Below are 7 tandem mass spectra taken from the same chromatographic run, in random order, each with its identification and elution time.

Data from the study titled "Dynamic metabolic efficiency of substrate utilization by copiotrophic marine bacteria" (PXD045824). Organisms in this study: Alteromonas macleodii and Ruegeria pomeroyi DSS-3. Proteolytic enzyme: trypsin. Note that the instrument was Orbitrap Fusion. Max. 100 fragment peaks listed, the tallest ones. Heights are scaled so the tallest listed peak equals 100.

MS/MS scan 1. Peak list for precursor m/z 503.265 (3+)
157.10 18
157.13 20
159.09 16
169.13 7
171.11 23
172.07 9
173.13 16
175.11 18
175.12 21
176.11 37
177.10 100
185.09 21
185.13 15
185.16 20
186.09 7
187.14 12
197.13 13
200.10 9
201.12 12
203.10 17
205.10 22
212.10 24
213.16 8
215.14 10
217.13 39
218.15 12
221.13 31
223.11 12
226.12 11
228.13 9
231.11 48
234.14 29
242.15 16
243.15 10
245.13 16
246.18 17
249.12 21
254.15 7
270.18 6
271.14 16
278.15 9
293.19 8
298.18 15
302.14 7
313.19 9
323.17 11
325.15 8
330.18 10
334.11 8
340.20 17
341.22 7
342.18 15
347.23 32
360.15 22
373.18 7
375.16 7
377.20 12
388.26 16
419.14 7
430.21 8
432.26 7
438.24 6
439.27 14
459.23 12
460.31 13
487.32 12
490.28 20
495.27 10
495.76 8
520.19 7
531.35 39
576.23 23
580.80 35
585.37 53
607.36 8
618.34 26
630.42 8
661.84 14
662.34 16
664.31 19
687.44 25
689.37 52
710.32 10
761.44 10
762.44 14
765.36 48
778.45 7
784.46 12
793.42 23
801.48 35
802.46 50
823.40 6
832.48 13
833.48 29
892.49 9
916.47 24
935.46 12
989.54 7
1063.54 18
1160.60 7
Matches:
1. FTVPFDTDPNKVK (prob. 99%)
Annotated peaks:
* 221.13 = a2
* 231.11 = b2-H2O
* 246.18 = y2
* 249.12 = b2
* 293.19 = y5 2+
* 330.18 = b3-H2O
* 580.80 = y10 2+
* 585.37 = y5
* 916.47 = y8
* 1063.54 = y9
* 1160.60 = y10
Likely co-fragmented peptide: GFNGVAILSK, charge 2, m/z 503.29; its peaks: b2 205.10, y2 234.14, y3 347.23, y4 460.31, y5 531.35, y6 630.42, y7 687.44, y8 801.48
Eluted at 83.0 min

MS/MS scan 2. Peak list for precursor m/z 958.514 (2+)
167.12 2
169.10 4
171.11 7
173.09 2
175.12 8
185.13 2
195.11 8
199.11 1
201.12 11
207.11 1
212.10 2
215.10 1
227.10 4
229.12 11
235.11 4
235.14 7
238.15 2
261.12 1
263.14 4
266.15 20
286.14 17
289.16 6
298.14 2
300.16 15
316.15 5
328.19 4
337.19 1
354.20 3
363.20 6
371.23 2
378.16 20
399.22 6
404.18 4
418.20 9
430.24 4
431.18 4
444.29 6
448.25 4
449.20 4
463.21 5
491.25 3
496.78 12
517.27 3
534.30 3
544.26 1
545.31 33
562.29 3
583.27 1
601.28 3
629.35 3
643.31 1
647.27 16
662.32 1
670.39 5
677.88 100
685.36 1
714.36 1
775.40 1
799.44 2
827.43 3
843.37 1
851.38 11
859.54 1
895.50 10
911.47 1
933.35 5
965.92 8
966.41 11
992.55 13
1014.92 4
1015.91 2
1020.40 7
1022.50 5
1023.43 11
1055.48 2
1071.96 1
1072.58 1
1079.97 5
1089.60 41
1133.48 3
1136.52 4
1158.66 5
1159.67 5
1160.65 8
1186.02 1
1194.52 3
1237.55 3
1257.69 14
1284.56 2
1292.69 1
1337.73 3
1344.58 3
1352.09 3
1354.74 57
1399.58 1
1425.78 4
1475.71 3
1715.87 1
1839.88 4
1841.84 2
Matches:
1. YVDLAPPAPPPGAPEGIVR (prob. 99%)
Annotated peaks:
* 167.12 = internal PP-CO
* 169.10 = internal AP
* 171.11 = internal GI
* 175.12 = y1
* 185.13 = internal LA
* 195.11 = internal PP
* 199.11 = internal PE-CO
* 201.12 = internal DL-CO
* 215.10 = internal VD
* 227.10 = internal PE
* 229.12 = internal DL
* 235.14 = a2
* 263.14 = b2
* 266.15 = internal APP
* 298.14 = internal APE
* 300.16 = internal DLA
* 328.19 = internal VDL
* 337.19 = internal APPA
* 363.20 = internal PPAP
* 378.16 = b3
* 399.22 = internal VDLA
* 444.29 = y4
* 448.25 = y9 2+
* 491.25 = b4
* 496.78 = y10 2+
* 534.30 = a5
* 545.31 = y11 2+
* 562.29 = b5
* 629.35 = y13 2+
* 670.39 = y6
* 677.88 = y14 2+
* 799.44 = a8
* 827.43 = b8
* 895.50 = y9
* 992.55 = y10
* 1072.58 = y11-NH3
* 1089.60 = y11
* 1160.65 = y12
* 1257.69 = y13
* 1337.73 = y14-NH3
* 1354.74 = y14
* 1425.78 = y15
Eluted at 93.6 min

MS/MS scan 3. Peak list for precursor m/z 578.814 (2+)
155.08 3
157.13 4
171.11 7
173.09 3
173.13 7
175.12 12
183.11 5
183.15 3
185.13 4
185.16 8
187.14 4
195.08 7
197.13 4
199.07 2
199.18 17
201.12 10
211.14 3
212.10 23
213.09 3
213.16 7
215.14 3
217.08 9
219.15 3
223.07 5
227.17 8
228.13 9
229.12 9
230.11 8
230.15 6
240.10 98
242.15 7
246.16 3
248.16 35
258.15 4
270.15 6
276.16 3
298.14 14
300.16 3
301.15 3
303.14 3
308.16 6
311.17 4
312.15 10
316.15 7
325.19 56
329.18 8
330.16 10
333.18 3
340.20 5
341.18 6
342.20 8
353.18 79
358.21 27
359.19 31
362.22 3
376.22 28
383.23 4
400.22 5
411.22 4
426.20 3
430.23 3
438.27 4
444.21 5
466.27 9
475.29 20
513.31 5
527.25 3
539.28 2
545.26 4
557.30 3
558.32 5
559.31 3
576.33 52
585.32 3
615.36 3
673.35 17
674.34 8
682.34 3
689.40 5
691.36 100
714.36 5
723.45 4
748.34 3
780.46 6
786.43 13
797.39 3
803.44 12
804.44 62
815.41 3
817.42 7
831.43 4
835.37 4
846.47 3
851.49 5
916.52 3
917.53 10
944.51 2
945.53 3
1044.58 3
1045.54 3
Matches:
1. [-17.0265]-QQILDTVQTK (prob. 99%)
Annotated peaks:
* 173.13 = internal TV-CO
* 183.11 = internal TV-H2O
* 199.07 = internal DT-H2O
* 199.18 = internal IL-CO
* 201.12 = internal TV
* 212.10 = a2
* 217.08 = internal DT
* 223.07 = b2-NH3
* 227.17 = internal IL
* 228.13 = internal VQ
* 229.12 = internal LD
* 230.11 = internal QT
* 230.15 = y2-H2O
* 240.10 = b2
* 242.15 = internal QI
* 248.16 = y2
* 298.14 = internal DTV-H2O
* 311.17 = internal TVQ-H2O
* 312.15 = internal LDT-H2O
* 316.15 = internal DTV
* 325.19 = a3
* 329.18 = internal TVQ
* 330.16 = internal LDT
* 342.20 = internal ILD
* 353.18 = b3
* 358.21 = y3-H2O
* 359.19 = y3-NH3
* 376.22 = y3
* 430.23 = internal TVQT
* 438.27 = a4
* 444.21 = internal DTVQ
* 466.27 = b4
* 475.29 = y4
* 558.32 = y5-H2O
* 559.31 = y5-NH3
* 576.33 = y5
* 673.35 = y6-H2O
* 682.34 = b6
* 691.36 = y6
* 786.43 = y7-H2O
* 804.44 = y7
* 917.53 = y8
Eluted at 78.4 min

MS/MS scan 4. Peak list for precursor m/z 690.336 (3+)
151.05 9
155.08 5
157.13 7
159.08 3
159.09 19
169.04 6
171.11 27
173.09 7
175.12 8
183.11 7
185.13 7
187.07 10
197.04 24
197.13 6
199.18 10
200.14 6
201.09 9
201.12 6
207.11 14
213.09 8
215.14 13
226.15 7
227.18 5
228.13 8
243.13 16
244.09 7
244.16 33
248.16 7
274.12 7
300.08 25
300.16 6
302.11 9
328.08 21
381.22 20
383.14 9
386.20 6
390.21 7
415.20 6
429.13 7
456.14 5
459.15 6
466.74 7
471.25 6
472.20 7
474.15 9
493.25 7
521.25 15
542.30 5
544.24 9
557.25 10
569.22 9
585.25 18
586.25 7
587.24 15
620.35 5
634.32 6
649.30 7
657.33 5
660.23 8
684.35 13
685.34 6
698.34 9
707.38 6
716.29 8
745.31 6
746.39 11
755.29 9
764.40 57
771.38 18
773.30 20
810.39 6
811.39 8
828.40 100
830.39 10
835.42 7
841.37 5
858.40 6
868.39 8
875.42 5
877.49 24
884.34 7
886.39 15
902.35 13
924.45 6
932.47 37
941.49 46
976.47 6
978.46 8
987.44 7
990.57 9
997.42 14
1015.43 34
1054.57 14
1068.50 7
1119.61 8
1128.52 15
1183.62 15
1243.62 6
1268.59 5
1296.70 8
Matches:
1. IGEGDDWLEILGSGM[+15.9949]VHPK (prob. 99%)
Annotated peaks:
* 159.08 = internal GE-CO
* 159.09 = imm(W)
* 171.11 = b2
* 187.07 = internal GE
* 199.18 = internal IL-CO
* 215.14 = internal LE-CO
* 226.15 = y2-H2O
* 227.18 = internal IL
* 243.13 = internal LE
* 244.09 = internal GEG
* 244.16 = y2
* 274.12 = internal DW-CO
* 300.16 = b3
* 302.11 = internal DW
* 381.22 = y3
* 386.20 = y7 2+
* 415.20 = internal DWL
* 471.25 = y9 2+
* 472.20 = b5
* 542.30 = internal WLEI
* 544.24 = internal DWLE
* 569.22 = b6-H2O
* 587.24 = b6
* 620.35 = y6-CH4SO
* 684.35 = y6
* 707.38 = y7-CH4SO
* 745.31 = a7
* 755.29 = b7-H2O
* 764.40 = y8-CH4SO
* 771.38 = y7
* 773.30 = b7
* 810.39 = y8-H2O
* 828.40 = y8
* 858.40 = a8
* 868.39 = b8-H2O
* 877.49 = y9-CH4SO
* 886.39 = b8
* 924.45 = y9-NH3
* 941.49 = y9
* 978.46 = y18 2+
* 987.44 = a9
* 990.57 = y10-CH4SO
* 997.42 = b9-H2O
* 1015.43 = b9
* 1054.57 = y10
* 1128.52 = b10
* 1183.62 = y11
* 1296.70 = y12
Eluted at 117.6 min

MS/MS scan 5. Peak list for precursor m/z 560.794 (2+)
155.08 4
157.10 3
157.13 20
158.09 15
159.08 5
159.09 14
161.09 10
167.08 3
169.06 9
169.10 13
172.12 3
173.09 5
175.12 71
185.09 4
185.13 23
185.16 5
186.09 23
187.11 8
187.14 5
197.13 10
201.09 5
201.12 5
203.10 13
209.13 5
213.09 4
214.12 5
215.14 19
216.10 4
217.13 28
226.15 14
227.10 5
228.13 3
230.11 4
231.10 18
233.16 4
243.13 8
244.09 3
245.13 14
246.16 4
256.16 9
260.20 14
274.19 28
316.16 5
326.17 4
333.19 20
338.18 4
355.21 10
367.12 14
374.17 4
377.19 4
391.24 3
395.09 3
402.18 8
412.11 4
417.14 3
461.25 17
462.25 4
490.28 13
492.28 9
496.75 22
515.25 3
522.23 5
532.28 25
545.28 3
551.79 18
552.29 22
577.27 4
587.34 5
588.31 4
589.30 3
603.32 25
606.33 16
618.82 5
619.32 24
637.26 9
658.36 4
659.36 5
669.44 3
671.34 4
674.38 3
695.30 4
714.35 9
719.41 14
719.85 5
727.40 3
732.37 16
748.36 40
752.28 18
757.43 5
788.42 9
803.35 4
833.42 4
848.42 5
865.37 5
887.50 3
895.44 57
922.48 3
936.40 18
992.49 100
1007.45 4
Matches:
1. KPFEELMAR (prob. 99%)
Annotated peaks:
* 158.09 = y1-NH3
* 175.12 = y1
* 209.13 = b2-NH3
* 226.15 = b2
* 246.16 = y2
* 316.16 = b5 2+
* 355.21 = b3-H2O
* 374.17 = internal PFE
* 377.19 = y3
* 490.28 = y4
* 496.75 = y8 2+
* 551.79 = prec-H2O 2+
* 552.29 = prec-NH3 2+
* 619.32 = y5
* 748.36 = y6
* 895.44 = y7
* 992.49 = y8
Eluted at 66.3 min

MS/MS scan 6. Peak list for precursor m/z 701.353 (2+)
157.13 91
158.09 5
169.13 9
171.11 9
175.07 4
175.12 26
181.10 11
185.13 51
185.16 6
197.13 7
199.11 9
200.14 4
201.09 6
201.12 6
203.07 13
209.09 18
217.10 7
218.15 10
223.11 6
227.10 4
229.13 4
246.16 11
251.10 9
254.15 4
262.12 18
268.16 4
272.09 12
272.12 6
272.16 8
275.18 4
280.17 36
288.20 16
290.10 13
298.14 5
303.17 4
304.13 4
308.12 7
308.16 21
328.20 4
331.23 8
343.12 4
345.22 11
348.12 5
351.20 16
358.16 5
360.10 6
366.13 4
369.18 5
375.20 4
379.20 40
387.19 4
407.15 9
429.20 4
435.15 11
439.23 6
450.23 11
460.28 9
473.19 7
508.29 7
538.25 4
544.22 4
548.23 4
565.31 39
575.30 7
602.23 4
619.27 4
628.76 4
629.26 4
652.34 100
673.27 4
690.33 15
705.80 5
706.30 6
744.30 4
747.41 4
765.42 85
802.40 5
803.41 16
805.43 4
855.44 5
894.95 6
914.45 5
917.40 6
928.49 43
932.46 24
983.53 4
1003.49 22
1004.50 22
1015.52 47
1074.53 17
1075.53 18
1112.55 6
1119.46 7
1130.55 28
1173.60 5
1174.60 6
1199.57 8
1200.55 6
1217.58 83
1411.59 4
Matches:
1. ALSDSYLSGYVAR (prob. 99%)
Annotated peaks:
* 157.13 = a2
* 158.09 = y1-NH3
* 171.11 = internal VA
* 175.07 = internal SD-CO
* 175.12 = y1
* 185.13 = b2
* 201.12 = internal LS
* 203.07 = internal SD
* 223.11 = internal SY-CO
* 229.13 = y2-NH3
* 246.16 = y2
* 251.10 = internal SY
* 254.15 = b3-H2O
* 272.09 = internal SDS-H2O
* 272.16 = b3
* 290.10 = internal SDS
* 308.12 = internal SGY
* 328.20 = y3-NH3
* 345.22 = y3
* 348.12 = internal DSY-H2O
* 366.13 = internal DSY
* 369.18 = b4-H2O
* 387.19 = b4
* 508.29 = y4
* 565.31 = y5
* 619.27 = b6-H2O
* 652.34 = y6
* 747.41 = y7-H2O
* 765.42 = y7
* 928.49 = y8
* 1015.52 = y9
* 1130.55 = y10
* 1199.57 = y11-H2O
* 1200.55 = y11-NH3
* 1217.58 = y11
Likely co-fragmented peptide: EPVAAEIDDELAK, charge 2, m/z 700.35; its peaks: y2 218.15, b2 227.10, y3 331.23, y4 460.28, y5 575.30, y6 690.33, y7 803.41, y8 932.46, y9 1003.49, y10 1074.53, y11 1173.60
Eluted at 86.8 min

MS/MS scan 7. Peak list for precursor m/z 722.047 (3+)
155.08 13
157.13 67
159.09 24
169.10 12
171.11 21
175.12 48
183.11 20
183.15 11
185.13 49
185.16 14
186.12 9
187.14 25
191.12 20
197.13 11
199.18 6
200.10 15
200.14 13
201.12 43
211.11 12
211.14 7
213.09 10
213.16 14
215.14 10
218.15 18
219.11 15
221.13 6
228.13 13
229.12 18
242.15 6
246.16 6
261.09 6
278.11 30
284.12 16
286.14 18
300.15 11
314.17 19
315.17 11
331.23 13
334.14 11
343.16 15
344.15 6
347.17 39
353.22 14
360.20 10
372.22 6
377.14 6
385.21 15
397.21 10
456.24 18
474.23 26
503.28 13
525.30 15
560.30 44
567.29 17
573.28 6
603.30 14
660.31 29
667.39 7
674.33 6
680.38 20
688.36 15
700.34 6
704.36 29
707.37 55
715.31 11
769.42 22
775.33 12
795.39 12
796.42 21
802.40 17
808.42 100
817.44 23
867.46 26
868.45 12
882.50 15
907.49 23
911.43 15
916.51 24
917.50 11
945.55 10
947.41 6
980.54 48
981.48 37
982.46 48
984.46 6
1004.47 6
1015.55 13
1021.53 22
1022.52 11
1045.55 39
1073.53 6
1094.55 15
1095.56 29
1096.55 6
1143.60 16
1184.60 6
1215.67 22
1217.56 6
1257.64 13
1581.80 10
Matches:
1. AIEAAKPDAIYNVTFGGDLAK (prob. 99%)
Annotated peaks:
* 157.13 = a2
* 185.13 = b2
* 200.14 = y2-H2O
* 201.12 = y2-NH3
* 218.15 = y2
* 284.12 = internal PDA
* 286.14 = internal GDL
* 300.15 = internal DAI
* 314.17 = b3
* 315.17 = internal NVT
* 331.23 = y3
* 343.16 = internal GGDL
* 377.14 = internal FGGD
* 385.21 = b4
* 397.21 = internal PDAI
* 456.24 = b5
* 503.28 = y5
* 560.30 = y6
* 707.37 = y7
* 796.42 = b8
* 808.42 = y8
* 867.46 = b9
* 907.49 = y9
* 980.54 = b10
* 1021.53 = y10
* 1143.60 = b11
* 1184.60 = y11
* 1257.64 = b12
Eluted at 99.7 min